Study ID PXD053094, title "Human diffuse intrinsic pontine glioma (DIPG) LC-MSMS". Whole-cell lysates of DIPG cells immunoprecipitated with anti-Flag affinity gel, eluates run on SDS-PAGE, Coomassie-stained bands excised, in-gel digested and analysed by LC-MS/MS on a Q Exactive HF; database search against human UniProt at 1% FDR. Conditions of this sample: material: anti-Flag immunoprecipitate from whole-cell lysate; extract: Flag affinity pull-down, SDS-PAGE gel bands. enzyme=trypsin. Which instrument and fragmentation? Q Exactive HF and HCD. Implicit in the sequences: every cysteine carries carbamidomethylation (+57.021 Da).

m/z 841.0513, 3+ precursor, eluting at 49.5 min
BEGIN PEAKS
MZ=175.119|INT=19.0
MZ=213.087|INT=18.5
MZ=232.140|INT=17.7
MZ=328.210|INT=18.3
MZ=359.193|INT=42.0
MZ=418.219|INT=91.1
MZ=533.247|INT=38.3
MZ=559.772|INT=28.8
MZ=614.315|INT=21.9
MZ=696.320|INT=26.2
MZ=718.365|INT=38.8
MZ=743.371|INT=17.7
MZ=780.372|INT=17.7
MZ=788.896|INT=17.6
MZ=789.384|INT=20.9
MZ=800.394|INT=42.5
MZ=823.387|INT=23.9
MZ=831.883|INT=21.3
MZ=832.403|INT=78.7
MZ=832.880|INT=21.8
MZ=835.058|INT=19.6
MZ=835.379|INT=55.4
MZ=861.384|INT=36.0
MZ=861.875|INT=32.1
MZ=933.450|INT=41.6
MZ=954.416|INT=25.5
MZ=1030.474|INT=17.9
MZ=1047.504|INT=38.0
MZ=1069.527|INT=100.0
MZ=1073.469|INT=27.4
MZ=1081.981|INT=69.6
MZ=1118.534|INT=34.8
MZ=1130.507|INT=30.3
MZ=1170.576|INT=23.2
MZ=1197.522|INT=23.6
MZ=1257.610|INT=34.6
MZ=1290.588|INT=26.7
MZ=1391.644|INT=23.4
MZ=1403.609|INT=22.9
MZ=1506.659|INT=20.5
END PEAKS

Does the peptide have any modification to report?
No modifications to list.

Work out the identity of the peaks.
175.12	y1 +R
232.14	y2 +G
418.22	y3 +W
533.25	y4 +D
718.37	y6 +GK
832.40	y7 +N
933.45	y8 +T
1047.50	y9 +N
1118.53	y10 +A
559.77	y10++
1290.59	y12 +GD
1391.64	y13 +T
696.32	y13++
1506.66	y14 +D
861.38	y16++ +SQ
954.42	y17++ +W
1081.98	y20++ +PSA
359.19	b3 +KTE
614.32	b6 +PSA
800.39	b7 +W
1130.51	b10 +SQD
1403.61	b13 +TGD
1030.47	y9-NH3
1073.47	y20-NH3++
835.38	precursor-NH3+++

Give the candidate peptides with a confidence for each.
{"KTEPSAWSQDTGDANTNGKDWGR": 0.99}

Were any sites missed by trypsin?
2 (after K1 and K19).

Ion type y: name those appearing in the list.
y1, y2, y3, y4, y6, y7, y8, y9, y10, y12, y13, y14, y16, y17 and y20.